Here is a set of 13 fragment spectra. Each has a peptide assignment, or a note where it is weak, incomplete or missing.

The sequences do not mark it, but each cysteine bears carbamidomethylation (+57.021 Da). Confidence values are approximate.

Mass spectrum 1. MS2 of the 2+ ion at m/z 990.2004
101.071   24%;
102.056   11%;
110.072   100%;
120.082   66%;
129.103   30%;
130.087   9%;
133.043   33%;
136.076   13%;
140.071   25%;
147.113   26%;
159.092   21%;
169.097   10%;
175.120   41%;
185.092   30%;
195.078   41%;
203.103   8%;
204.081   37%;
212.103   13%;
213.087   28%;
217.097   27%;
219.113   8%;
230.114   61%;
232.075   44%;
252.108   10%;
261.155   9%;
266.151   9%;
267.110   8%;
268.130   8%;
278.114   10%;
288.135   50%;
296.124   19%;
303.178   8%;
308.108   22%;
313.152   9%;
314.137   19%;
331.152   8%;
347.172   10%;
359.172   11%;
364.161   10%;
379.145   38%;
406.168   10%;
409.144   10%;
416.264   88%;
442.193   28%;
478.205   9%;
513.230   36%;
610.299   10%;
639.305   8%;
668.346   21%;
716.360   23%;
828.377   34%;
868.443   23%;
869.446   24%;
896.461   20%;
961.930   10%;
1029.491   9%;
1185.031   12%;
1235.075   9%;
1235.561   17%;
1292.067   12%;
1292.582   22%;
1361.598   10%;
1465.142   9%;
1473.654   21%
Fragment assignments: no ion series assigned
What it could be: none found

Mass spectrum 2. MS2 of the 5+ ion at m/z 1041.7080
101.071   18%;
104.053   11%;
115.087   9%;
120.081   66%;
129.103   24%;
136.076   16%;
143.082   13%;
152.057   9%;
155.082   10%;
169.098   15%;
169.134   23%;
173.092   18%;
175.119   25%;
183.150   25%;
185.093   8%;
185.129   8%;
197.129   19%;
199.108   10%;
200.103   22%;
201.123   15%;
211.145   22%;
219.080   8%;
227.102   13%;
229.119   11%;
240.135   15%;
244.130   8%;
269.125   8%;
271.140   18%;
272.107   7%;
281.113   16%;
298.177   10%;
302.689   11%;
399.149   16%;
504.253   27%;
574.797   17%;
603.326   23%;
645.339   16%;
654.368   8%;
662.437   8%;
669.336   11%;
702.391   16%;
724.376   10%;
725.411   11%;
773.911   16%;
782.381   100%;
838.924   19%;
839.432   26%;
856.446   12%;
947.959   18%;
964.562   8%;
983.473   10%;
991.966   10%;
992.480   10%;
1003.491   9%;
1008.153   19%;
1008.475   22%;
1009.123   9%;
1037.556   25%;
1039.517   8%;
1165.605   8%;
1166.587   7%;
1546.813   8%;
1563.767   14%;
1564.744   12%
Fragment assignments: no ion series assigned
What it could be: none found

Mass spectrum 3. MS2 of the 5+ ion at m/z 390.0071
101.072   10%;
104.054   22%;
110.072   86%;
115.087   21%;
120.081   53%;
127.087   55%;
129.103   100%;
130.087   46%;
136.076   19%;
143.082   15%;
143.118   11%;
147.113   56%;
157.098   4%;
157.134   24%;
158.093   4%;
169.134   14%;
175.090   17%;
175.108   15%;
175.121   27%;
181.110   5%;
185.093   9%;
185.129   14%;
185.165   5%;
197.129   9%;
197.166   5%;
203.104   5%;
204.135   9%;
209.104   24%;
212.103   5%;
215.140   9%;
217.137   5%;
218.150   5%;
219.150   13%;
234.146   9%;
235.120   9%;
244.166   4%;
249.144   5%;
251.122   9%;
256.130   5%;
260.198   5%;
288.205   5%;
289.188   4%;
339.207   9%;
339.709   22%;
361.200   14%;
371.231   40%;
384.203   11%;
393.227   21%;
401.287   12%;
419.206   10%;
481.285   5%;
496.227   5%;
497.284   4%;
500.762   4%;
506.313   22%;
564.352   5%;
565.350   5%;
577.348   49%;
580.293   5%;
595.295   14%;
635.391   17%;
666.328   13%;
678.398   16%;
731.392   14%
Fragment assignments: no ion series assigned
What it could be: none found

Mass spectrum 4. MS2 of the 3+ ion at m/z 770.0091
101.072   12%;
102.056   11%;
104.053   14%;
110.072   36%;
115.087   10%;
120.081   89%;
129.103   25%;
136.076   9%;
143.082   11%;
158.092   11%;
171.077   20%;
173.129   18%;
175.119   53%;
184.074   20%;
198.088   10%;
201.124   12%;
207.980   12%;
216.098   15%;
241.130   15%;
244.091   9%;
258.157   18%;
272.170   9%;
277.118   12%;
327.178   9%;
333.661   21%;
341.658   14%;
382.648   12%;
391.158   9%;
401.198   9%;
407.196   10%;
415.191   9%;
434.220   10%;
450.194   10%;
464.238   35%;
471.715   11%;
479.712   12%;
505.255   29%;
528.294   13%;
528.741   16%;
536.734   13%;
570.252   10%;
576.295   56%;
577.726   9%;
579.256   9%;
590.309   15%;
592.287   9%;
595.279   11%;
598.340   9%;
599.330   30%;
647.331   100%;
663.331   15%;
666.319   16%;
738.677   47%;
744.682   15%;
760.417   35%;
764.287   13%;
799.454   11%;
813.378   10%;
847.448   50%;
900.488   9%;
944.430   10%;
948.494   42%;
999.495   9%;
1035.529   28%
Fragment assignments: no ion series assigned
What it could be: none found

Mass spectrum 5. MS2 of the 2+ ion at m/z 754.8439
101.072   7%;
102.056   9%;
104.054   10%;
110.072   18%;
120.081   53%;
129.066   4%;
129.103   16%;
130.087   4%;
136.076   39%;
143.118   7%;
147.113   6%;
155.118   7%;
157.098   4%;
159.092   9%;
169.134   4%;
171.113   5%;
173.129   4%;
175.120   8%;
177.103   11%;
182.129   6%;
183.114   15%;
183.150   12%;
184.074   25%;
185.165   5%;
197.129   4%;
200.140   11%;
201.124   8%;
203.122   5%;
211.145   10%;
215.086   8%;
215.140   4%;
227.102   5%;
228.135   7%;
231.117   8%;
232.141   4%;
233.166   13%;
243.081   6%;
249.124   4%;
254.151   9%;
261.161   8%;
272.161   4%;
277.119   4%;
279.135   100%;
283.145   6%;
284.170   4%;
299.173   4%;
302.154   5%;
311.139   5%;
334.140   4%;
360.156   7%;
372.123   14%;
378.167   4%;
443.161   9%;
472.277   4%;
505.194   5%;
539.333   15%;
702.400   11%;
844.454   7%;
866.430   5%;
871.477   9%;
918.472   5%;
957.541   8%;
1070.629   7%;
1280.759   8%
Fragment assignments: no ion series assigned
What it could be: no peptide assigned

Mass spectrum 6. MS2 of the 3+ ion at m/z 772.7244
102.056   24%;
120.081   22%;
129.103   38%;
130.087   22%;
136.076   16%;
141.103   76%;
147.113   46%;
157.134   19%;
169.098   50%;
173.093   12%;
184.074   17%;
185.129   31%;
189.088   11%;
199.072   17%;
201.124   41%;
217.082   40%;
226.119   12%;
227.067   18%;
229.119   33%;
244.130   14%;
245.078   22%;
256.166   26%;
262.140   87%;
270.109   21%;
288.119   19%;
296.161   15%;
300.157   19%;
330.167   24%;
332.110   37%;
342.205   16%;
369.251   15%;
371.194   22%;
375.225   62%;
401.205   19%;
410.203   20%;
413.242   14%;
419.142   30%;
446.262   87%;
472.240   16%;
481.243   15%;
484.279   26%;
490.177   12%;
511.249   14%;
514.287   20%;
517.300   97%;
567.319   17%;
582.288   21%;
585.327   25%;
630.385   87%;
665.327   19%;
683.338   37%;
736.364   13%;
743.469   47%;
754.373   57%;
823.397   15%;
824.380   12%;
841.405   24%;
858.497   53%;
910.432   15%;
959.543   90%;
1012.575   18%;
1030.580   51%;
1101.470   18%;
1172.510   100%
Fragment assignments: no ion series assigned
What it could be: no peptide assigned

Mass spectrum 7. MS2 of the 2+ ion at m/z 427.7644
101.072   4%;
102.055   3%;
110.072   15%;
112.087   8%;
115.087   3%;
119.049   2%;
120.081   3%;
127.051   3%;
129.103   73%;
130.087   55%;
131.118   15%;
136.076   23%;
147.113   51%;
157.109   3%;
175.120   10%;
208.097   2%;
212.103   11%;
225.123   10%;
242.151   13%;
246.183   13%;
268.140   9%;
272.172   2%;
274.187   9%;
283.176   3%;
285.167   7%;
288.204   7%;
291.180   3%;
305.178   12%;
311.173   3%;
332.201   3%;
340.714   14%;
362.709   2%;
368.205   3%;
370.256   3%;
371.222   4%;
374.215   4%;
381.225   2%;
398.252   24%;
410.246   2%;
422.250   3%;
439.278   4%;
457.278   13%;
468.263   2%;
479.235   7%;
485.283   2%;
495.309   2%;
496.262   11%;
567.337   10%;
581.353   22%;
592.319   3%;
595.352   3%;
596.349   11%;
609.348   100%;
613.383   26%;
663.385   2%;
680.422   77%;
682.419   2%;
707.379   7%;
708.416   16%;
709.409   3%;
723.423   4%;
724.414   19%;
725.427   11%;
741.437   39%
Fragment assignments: no ion series assigned
What it could be: unidentified

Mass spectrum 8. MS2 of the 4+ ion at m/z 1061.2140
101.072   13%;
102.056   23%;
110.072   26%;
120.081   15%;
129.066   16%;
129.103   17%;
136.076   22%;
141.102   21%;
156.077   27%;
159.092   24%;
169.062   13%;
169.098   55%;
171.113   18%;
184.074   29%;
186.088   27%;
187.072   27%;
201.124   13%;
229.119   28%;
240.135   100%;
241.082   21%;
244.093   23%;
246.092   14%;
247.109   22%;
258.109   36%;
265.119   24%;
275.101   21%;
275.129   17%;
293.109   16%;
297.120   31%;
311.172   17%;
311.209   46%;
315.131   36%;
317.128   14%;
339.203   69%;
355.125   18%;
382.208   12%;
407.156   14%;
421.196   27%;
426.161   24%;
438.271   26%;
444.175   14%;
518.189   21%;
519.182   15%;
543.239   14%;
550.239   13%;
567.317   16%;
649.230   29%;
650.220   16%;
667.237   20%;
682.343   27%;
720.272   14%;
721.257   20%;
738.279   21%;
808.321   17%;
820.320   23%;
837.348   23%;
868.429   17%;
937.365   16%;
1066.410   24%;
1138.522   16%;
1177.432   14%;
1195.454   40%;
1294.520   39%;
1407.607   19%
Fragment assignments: no ion series assigned
What it could be: no reliable match

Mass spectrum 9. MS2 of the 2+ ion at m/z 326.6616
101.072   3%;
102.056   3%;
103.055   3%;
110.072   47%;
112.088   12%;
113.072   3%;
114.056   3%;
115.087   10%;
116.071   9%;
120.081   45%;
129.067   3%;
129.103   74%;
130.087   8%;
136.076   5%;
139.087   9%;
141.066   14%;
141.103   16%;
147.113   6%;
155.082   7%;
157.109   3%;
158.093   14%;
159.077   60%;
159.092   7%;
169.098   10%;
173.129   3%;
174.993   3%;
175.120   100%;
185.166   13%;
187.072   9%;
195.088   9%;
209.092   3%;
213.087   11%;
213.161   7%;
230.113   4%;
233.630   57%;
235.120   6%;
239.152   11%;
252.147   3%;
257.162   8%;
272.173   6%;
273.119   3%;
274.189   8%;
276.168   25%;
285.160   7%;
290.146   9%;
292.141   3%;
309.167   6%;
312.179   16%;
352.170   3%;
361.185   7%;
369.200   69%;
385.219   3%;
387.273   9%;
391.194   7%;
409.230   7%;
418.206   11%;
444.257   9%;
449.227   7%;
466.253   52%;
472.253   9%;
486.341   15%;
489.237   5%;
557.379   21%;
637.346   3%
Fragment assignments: no ion series assigned
What it could be: none found

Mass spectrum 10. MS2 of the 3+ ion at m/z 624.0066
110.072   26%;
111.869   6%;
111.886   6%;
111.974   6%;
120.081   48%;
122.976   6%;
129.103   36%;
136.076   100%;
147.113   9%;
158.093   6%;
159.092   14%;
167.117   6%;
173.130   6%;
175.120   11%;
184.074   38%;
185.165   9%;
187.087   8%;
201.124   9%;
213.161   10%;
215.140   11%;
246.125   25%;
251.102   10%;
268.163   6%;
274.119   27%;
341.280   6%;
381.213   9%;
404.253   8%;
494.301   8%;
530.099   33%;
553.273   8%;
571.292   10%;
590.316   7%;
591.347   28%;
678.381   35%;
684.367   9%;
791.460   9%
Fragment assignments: no ion series assigned
What it could be: no reliable match

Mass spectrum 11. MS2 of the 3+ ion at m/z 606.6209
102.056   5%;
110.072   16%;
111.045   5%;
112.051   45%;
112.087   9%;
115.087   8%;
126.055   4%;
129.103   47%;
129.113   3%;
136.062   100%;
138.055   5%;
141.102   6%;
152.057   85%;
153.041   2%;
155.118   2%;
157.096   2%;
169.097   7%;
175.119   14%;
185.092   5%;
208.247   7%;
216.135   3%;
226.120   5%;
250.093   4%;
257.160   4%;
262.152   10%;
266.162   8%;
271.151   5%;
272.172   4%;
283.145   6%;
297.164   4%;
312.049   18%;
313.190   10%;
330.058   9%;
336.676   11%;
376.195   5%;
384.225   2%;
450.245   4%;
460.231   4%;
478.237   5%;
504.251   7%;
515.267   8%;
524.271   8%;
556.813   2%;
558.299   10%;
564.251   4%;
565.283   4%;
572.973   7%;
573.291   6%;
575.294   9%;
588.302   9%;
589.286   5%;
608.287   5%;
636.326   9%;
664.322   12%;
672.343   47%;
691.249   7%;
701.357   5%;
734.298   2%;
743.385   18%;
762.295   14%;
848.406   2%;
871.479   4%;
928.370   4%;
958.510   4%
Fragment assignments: no ion series assigned
What it could be: no confident match

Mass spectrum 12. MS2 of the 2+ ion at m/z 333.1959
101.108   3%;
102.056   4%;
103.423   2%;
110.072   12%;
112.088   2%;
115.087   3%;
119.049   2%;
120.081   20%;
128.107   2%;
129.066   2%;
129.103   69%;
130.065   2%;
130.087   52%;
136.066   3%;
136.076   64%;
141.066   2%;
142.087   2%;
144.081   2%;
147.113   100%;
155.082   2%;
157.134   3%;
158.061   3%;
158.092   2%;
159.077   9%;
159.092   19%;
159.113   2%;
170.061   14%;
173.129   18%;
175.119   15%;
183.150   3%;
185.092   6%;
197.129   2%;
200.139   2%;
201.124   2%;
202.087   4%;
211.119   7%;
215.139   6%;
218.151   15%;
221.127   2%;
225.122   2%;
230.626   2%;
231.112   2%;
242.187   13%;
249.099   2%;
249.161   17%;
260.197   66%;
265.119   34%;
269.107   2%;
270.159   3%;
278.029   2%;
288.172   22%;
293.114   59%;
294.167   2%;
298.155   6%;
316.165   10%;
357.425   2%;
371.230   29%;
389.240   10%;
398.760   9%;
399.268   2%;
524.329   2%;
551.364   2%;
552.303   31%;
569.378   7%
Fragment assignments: no ion series assigned
What it could be: no reliable match

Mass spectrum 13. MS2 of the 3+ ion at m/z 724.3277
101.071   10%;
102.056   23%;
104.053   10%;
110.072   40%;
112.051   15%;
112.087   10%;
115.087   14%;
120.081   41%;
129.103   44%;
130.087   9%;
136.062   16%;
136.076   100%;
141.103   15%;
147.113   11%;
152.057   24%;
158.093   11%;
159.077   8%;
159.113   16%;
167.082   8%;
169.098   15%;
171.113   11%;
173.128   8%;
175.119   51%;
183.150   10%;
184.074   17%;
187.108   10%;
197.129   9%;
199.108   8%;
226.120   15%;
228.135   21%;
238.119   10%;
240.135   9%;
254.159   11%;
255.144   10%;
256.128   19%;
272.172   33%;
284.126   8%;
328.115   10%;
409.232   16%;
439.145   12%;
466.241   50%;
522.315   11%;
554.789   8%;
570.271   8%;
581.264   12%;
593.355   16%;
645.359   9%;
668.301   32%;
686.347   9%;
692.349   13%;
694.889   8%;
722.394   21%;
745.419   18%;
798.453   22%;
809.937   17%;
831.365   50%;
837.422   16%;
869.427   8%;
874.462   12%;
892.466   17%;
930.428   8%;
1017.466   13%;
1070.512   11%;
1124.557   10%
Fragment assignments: no ion series assigned
What it could be: unknown

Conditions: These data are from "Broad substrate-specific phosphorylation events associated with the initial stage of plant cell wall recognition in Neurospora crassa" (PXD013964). Origin (species): Neurospora crassa. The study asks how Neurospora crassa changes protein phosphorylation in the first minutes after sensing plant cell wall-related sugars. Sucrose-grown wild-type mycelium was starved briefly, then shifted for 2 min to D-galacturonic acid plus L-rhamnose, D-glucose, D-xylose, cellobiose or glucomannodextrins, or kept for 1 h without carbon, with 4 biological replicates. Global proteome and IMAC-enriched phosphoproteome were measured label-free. The enzyme used for digestion was trypsin. MS used: Q Exactive.